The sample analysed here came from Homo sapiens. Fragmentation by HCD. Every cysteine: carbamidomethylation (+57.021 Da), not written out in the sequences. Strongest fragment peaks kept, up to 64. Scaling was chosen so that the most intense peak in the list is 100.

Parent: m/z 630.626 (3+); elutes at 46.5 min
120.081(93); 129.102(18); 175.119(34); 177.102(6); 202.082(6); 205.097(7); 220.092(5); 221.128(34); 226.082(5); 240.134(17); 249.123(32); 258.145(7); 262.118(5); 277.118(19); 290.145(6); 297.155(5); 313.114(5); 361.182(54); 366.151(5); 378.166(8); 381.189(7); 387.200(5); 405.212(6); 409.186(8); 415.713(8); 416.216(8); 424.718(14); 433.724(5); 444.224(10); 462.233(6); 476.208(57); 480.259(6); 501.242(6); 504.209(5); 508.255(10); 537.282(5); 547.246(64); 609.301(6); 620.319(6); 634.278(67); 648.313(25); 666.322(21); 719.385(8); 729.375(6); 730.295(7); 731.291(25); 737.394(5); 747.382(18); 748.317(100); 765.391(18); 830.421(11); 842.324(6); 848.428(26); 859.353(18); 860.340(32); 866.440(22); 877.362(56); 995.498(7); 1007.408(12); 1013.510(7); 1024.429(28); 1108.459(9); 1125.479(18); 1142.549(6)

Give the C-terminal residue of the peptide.
Arginine [R].

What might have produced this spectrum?
[+42.0106]-SKGFGFVTFENSADADR (prob. 99%)

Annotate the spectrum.
immonium F (120.081) | y1 (175.119) | internal-GF-CO (177.102) | internal-NS (202.082) | internal-GF (205.097) | internal-TF-CO (221.128) | b2-H2O (240.134) | internal-TF (249.123) | b2 (258.145) | internal-GFG (262.118) | internal-FE (277.118) | y2 (290.145) | b3-H2O (297.155) | y3 (361.182) | y7-NH3++ (366.151) | internal-TFE (378.166) | internal-GFVT (405.212) | internal-GFGF (409.186) | b8-H2O++ (424.718) | b8++ (433.724) | b4-H2O (444.224) | b4 (462.233) | y4 (476.208) | b5-H2O (501.242) | y9-NH3++ (504.209) | y5 (547.246) | y6 (634.278) | b6-H2O (648.313) | b6 (666.322) | y7-NH3 (731.291) | a7 (737.394) | b7-H2O (747.382) | y7 (748.317) | b7 (765.391) | b8-H2O (848.428) | y8-H2O (859.353) | y8-NH3 (860.340) | b8 (866.440) | y8 (877.362) | b9-H2O (995.498) | y9-NH3 (1007.408) | b9 (1013.510) | y9 (1024.429) | y10-NH3 (1108.459) | y10 (1125.479) | b10 (1142.549)

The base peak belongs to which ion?
The peak at m/z 748.317 is assigned to y7, which represents the last 7 residues (NSADADR), charge 1+.

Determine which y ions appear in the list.
y1, y2, y3, y4, y5, y6, y7, y8, y9 and y10.